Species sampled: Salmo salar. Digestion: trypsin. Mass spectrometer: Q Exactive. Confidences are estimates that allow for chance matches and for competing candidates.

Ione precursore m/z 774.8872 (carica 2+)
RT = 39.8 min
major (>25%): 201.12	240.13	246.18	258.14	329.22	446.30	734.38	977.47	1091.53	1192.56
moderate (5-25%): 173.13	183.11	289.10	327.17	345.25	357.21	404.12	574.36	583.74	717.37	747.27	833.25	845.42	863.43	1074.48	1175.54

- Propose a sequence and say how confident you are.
  LSGVTNNEC(cam)QTVVK
Match confidence: secure, 99%
Alternatives: none found

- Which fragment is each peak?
  173.13: a2
183.11: b2-H2O
201.12: b2
240.13: b3-H2O
246.18: y2
258.14: b3
289.10: int C(cam)Q
329.22: a4
345.25: y3
357.21: b4
404.12: int NEC(cam)
446.30: y4
574.36: y5
717.37: y6-NH3
734.38: y6
845.42: y7-H2O
863.43: y7
977.47: y8
1074.48: y9-NH3
1091.53: y9
1175.54: y10-NH3
1192.56: y10

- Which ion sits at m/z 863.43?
  Ion y7 is the peak at m/z 863.43: the last 7 residues (ECQTVVK), charge 1+.